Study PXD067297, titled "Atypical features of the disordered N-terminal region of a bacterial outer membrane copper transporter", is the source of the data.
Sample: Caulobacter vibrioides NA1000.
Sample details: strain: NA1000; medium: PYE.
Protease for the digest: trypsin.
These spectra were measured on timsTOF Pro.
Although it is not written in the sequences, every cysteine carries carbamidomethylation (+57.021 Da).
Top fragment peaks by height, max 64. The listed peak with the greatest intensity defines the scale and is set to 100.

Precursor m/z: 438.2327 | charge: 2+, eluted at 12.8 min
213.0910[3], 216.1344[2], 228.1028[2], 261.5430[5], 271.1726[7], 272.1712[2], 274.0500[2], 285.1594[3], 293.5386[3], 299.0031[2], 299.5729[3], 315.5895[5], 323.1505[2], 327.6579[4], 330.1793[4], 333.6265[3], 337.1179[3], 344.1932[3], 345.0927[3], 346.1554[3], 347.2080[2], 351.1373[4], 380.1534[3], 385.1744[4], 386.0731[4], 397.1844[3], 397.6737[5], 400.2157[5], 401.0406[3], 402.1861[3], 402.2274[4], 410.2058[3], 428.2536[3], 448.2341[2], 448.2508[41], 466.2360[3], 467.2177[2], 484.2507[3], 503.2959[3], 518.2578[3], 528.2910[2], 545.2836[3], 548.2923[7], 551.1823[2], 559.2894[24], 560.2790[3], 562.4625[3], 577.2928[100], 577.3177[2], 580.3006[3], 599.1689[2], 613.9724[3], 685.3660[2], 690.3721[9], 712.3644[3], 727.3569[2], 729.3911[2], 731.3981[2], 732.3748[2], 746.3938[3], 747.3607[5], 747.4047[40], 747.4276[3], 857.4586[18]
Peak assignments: 347.2080 is y3 +ATR, 448.2508 is y4 +T, 577.2928 is y5 +E, 690.3721 is y6 +L, 747.4047 is y7 +G, 330.1793 is y3-NH3, 559.2894 is y5-H2O, 729.3911 is y7-H2O, 410.2058 is b5-H2O
Proposed sequence: GAGLETATR, probability 99%
PTMs: none
Calculated mass: 874.4508 Da
Precursor error: +0.0 ppm
Intensity explained: 54%
Cleavages seen: 5 of 8
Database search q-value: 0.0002
Measured neutral mass: 874.451 Da
Order not fixed by the main ion series: G1-A2, A7-R9